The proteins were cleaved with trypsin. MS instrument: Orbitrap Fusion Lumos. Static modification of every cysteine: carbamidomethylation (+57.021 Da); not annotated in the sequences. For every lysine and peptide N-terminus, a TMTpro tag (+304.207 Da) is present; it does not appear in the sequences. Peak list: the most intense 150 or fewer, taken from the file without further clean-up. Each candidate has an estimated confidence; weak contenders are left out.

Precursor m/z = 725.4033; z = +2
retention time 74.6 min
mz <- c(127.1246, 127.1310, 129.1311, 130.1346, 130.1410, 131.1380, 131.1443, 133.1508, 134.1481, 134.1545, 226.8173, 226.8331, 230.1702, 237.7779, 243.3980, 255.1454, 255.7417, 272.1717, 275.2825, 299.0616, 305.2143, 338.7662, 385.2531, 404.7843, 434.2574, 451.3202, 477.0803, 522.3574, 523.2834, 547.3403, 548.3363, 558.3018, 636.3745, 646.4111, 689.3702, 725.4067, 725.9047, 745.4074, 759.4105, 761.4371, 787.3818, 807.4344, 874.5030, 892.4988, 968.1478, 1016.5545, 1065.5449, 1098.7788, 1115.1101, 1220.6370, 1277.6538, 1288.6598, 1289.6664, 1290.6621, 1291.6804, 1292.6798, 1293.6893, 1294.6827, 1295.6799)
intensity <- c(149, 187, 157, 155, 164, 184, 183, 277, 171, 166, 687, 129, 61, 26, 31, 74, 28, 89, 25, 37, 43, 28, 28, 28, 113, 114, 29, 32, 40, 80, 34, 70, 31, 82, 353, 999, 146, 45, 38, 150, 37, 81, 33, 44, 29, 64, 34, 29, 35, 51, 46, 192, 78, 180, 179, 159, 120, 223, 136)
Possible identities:
#1 EIVDNW(kyn)LPR, 0.90
Modifications: oxidation to kynurenine on W6; Theoretical neutral mass: 1448.7948 Da; Precursor mass error: -1.9 ppm; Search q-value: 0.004; Source protein: AMP nucleosidase (amn, Q6MNL5); Residues: 6-14; Taxon: Bdellovibrio bacteriovorus; Precursor neutral mass: 1448.792 Da; Order not shown by the fragments: N5-W6, P8-R9
Fragment assignments: 127.12 -> reporter; 127.13 -> reporter; 129.13 -> reporter; 130.13 -> reporter; 130.14 -> reporter; 131.14 -> reporter; 131.14 -> reporter; 133.15 -> reporter; 134.15 -> reporter; 134.15 -> reporter; 255.15 -> y2-NH3; 272.17 -> y2; 305.21 -> intact tag; 385.25 -> y3; 434.26 -> b1; 547.34 -> b2; 558.30 -> y4-NH3; 646.41 -> b3; 689.37 -> y5; 725.41 -> precursor(2+); 725.90 -> precursor(2+) 13C; 761.44 -> b4; 787.38 -> y6-NH3; 1016.55 -> y8; 1065.54 -> b6